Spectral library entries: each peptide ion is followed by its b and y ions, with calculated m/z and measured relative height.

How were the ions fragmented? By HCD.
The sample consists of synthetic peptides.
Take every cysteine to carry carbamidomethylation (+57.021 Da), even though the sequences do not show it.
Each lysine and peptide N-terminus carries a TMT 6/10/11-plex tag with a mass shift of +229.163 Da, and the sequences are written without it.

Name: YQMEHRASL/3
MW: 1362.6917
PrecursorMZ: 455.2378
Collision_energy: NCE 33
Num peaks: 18
110.071 18 H immonium
132.102 11 y1
219.134 8 y2
292.169 20 y5++
356.690 3 y6++
393.234 34 b1
422.211 2 y7++
446.272 23 y4
459.721 5 b5++
521.292 100 b2
537.771 15 b6++
573.290 6 b7++
583.331 80 y5
616.806 13 b8++
652.333 28 b3
712.374 34 y6
781.375 18 b4
843.414 10 y7

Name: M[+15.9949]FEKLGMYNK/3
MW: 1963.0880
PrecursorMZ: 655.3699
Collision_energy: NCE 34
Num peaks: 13
376.276 100 y1
377.206 38 b1
490.319 69 y2
505.791 38 b4++
562.333 54 b5++
590.844 23 b6++
653.382 92 y3
720.918 38 y8++
737.896 15 b8++
784.422 31 y4
794.452 92 y9++
841.444 85 y5
954.528 31 y6

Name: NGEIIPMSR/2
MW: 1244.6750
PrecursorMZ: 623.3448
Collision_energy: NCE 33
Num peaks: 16
175.119 75 y1
262.151 10 y2
344.213 34 b1
393.191 3 y3
401.235 11 b2
490.244 52 y4
530.277 64 b3
603.328 18 y5
643.361 100 b4
716.412 23 y6
756.445 93 b5
845.455 5 y7
853.498 2 b6
902.476 20 y8
984.539 9 b7
1071.571 12 b8

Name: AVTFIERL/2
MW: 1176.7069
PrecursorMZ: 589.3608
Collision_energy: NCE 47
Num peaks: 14
132.102 5 y1
288.203 32 y2
301.207 67 b1
339.203 2 y5++
400.276 53 b2
417.246 11 y3
501.323 100 b3
523.813 2 b7++
530.330 3 y4
648.392 58 b4
677.398 4 y5
761.476 11 b5
778.446 4 y6
877.514 4 y7

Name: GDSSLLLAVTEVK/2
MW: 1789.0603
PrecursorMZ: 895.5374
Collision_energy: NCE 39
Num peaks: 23
287.192 9 b1
376.276 77 y1
402.219 61 b2
475.344 52 y2
489.251 17 b3
576.283 47 b4
604.387 22 y3
689.367 78 b5
705.434 50 y4
802.451 100 b6
804.503 31 y5
875.540 44 y6
915.535 71 b7
986.572 60 b8
988.624 26 y7
1085.640 25 b9
1101.708 15 y8
1186.688 7 b10
1214.792 5 y9
1301.824 3 y10
1315.731 9 b11
1388.856 6 y11
1414.799 5 b12

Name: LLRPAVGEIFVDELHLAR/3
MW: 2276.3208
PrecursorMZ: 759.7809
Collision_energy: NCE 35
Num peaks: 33
175.119 55 y1
246.156 10 y2
248.653 6 y4++
306.723 10 b3++
343.254 44 b1
359.240 18 y3
390.768 6 b5++
456.338 15 b2
468.813 7 b7++
496.299 25 y4
533.335 84 b8++
550.298 8 y9++
589.877 37 b9++
609.383 39 y5
663.411 56 b10++
712.945 17 b11++
738.426 86 y6
770.458 100 b12++
834.980 78 b13++
853.453 61 y7
891.522 48 b14++
952.521 55 y8
960.051 11 b15++
1016.593 9 b16++
1052.112 17 b17++
1065.662 29 b8
1099.589 58 y9
1178.746 10 b9
1212.674 28 y10
1325.814 8 b10
1398.738 18 y12
1665.896 11 y15
1668.952 9 b13

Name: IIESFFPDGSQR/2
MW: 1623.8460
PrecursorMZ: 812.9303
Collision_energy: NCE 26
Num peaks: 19
175.119 11 y1
303.178 1 y2
343.254 36 b1
447.231 100 y4
456.338 16 b2
585.381 19 b3
659.311 13 y6
672.413 7 b4
806.379 7 y7
819.481 11 b5
953.448 4 y8
966.550 21 b6
1040.480 12 y9
1169.522 10 y10
1178.630 41 b8
1235.651 1 b9
1282.606 18 y11
1322.683 2 b10
1450.742 3 b11

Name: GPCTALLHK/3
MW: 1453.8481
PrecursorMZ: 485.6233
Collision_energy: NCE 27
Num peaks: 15
257.171 90 y2++
287.192 1 b1
313.713 34 y3++
370.255 12 y4++
376.276 84 y1
405.774 3 y5++
513.335 100 y2
540.297 11 b8++
544.275 5 b3
626.419 31 y3
645.323 11 b4
716.360 47 b5
739.503 7 y4
829.444 44 b6
942.528 25 b7

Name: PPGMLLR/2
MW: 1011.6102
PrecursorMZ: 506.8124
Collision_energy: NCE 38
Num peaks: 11
175.119 100 y1
288.203 5 y2
327.223 3 b1
401.287 2 y3
481.297 17 b3
532.328 2 y4
589.349 5 y5
612.338 66 b4
686.402 42 y6
725.422 56 b5
838.506 26 b6

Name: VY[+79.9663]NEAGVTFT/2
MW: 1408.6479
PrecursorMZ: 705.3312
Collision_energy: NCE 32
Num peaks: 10
267.134 40 y2
329.239 10 b1
368.182 6 y3
572.268 38 b2
686.311 8 b3
815.354 49 b4
886.391 72 b5
943.412 100 b6
1042.481 53 b7
1143.528 5 b8

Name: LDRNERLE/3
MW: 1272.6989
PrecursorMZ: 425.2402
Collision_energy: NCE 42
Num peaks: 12
148.060 52 y1
261.145 27 y2
307.695 24 b3++
343.254 61 b1
364.716 26 b4++
408.720 52 y6++
417.246 46 y3
429.238 75 b5++
458.281 100 b2
466.233 32 y7++
546.288 26 y4
660.331 40 y5